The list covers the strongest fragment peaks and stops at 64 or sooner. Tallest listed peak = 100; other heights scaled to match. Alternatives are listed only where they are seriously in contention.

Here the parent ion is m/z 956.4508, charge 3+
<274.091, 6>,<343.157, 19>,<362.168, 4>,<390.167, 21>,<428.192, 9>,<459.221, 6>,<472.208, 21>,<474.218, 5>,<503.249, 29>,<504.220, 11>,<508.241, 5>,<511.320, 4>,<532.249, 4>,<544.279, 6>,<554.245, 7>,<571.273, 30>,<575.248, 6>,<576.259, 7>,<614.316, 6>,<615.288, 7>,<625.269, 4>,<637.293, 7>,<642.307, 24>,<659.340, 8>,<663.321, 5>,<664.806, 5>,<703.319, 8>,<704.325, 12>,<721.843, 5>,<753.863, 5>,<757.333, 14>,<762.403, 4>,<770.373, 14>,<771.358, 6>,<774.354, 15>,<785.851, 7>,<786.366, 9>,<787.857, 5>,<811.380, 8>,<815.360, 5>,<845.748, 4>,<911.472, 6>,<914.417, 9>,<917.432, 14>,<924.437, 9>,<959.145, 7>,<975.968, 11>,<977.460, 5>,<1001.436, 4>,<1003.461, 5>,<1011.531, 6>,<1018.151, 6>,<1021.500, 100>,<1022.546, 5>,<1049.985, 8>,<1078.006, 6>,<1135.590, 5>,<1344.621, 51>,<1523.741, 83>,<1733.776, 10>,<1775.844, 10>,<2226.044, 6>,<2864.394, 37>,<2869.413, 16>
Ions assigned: {"y7": 924.437, "y8 +P": 1021.500, "y12": 1523.741, "y16++": 975.968, "y18 +QF": 2226.044, "b3 +NEV": 343.157, "b4 +E": 472.208, "b5 +V": 571.273, "b6 +A": 642.307, "b7 +Q": 770.373, "b8 +F": 917.432, "b12": 1344.621, "b15 +PEY": 1733.776, "y12-NH3++": 753.863, "b5-NH3": 554.245, "a6": 614.316, "internal-PEY": 390.167, "internal-PEYL": 503.249, "internal-FQNN": 504.220}
Sequence: NEVEVAQFQNNAPEYLPLSEDFWK (confidence 0.90)
Mods: none; Monoisotopic mass: 2866.3450 Da; Precursor mass error: -5.0 ppm; Precursor neutral mass: 2866.331 Da; Stretches of unproven order: N1-V3, Q9-A12, P13-Y15, L18-K24

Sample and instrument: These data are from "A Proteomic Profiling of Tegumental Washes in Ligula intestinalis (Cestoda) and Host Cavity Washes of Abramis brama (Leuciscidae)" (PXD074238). The sample: extract: PBS wash with protease inhibitors. Peptides were generated by digestion with trypsin. Acquired on timsTOF Pro.